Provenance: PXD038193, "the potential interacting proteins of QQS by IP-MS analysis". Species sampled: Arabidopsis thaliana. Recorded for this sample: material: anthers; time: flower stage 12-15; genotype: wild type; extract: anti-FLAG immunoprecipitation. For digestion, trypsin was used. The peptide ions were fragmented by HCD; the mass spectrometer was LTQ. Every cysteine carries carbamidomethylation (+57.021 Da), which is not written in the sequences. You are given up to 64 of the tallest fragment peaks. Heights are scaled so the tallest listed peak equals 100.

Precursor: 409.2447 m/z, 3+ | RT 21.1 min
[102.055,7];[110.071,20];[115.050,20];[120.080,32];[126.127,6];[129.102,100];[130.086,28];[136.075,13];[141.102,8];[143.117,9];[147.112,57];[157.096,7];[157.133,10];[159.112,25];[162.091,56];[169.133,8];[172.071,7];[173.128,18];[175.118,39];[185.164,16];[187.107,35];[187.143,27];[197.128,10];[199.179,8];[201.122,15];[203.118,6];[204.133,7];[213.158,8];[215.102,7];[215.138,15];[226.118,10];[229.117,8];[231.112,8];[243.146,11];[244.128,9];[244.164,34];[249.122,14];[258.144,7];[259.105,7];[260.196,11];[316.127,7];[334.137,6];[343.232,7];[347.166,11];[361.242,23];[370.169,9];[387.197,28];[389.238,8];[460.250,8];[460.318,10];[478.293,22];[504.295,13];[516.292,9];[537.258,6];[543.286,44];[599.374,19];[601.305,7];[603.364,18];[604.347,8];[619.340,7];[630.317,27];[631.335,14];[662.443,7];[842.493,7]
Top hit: GGGVLDKPIIEK (prob. 0.99)
PTMs: none
Elemental formula: C55H96N14O17
Calculated monoisotopic mass: 1224.7078 Da
Precursor error: +3.7 ppm
Share of listed intensity explained: 26%
Observed mass: 1224.712 Da
Labelled peaks: 102.055 -> Imm-E, 115.050 -> b2, 129.102 -> y1-H2O, 130.086 -> y1-NH3, 147.112 -> y1, 172.071 -> b3, 258.144 -> y2-H2O, 389.238 -> y3, 478.293 -> y8++, 599.374 -> y5, 842.493 -> y7